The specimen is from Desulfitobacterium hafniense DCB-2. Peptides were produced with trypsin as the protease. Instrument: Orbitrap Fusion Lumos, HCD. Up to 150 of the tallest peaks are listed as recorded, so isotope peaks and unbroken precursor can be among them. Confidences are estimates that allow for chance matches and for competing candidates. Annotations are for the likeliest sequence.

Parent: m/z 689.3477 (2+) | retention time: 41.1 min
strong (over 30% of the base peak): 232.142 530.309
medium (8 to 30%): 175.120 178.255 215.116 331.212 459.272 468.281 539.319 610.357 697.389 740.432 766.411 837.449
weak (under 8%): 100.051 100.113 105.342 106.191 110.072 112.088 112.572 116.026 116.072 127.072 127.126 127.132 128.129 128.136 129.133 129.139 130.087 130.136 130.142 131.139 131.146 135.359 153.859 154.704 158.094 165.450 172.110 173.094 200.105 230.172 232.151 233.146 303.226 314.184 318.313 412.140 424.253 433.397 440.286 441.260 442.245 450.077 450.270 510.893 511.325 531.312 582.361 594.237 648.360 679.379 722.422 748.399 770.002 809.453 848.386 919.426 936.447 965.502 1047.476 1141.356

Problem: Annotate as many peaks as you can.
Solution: 110.072 (imm H) | 112.088 (imm R-NH3) | 127.126 (tag reporter) | 127.132 (tag reporter) | 128.129 (tag reporter) | 128.136 (tag reporter) | 129.133 (tag reporter) | 129.139 (tag reporter) | 130.136 (tag reporter) | 130.142 (tag reporter) | 131.139 (tag reporter) | 131.146 (tag reporter) | 158.094 (y(1)-NH3) | 172.110 (AQ-CO internal) | 175.120 (y(1)) | 200.105 (AQ internal) | 215.116 (y(2)-NH3) | 230.172 (cleaved tag) | 232.142 (y(2)) | 233.146 (y(2)+i) | 303.226 (a(1)) | 314.184 (y(3)-NH3) | 331.212 (y(3)) | 440.286 (a(2)) | 441.260 (y(4)-H2O) | 442.245 (y(4)-NH3) | 450.270 (b(2)-H2O) | 459.272 (y(4)) | 468.281 (b(2)) | 511.325 (a(3)) | 530.309 (y(5)) | 531.312 (y(5)+i) | 539.319 (b(3)) | 582.361 (a(4)) | 610.357 (b(4)) | 679.379 (b(5)-H2O) | 697.389 (b(5)) | 848.386 (b(6)) | 919.426 (b(7)) | 1047.476 (b(8))

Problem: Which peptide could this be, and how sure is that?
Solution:
* (tmt)-THAASC(triox)AQVGR | strong, 90%

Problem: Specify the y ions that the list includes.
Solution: y1, y2, y3, y4 and y5.